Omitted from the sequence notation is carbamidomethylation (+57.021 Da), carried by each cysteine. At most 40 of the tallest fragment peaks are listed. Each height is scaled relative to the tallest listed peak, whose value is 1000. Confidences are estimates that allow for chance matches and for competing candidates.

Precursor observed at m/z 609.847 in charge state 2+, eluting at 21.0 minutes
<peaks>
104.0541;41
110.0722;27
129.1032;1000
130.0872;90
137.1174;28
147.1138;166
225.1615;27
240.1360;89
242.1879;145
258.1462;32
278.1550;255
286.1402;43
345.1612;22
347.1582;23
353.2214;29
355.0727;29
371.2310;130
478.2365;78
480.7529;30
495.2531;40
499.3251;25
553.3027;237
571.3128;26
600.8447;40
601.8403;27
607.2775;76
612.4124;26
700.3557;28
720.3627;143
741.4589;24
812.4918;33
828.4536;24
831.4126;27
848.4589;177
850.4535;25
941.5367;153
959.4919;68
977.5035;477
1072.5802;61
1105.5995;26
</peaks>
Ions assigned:
147.1138,y_1
278.1550,y_2
478.2365,y_4
607.2775,y_5
720.3627,y_6
848.4589,y_7
977.5035,y_8
1105.5995,y_9
553.3027,y_9²⁺
242.1879,b_2
371.2310,b_3
499.3251,b_4
612.4124,b_5
741.4589,b_6
812.4918,b_7
941.5367,b_8
1072.5802,b_9
129.1032,y_1-H2O
130.0872,y_1-NH3
959.4919,y_8-H2O
225.1615,b_2-NH3
353.2214,b_3-H2O
600.8447,precursor-H2O²⁺
240.1360,internal-KE-H2O
258.1462,internal-KE
104.0541,imm M
Candidate sequences:
- LKEKLEAEMK | near certain
PTMs: none | Chemical formula: C53H95N13O17S | Matched intensity: 90% | Backbone bonds with an ion: 9 of 9 | From protein: Structural maintenance of chromosomes protein 2 (SMC2, O95347) | Residues: 457-466 | Organism: Homo sapiens | Neutral mass: 1217.679 Da

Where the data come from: Sample source (organism): Homo sapiens. Recorded for this sample: extract: whole proteome; method: triplex SILAC (light/medium/heavy), basic reversed-phase fractionation, Q Exactive; silac mix: light DMSO, medium lenalidomide 1 uM, heavy lenalidomide 10 uM; fraction: 18. The proteins had been digested by trypsin. Fragmentation | HCD.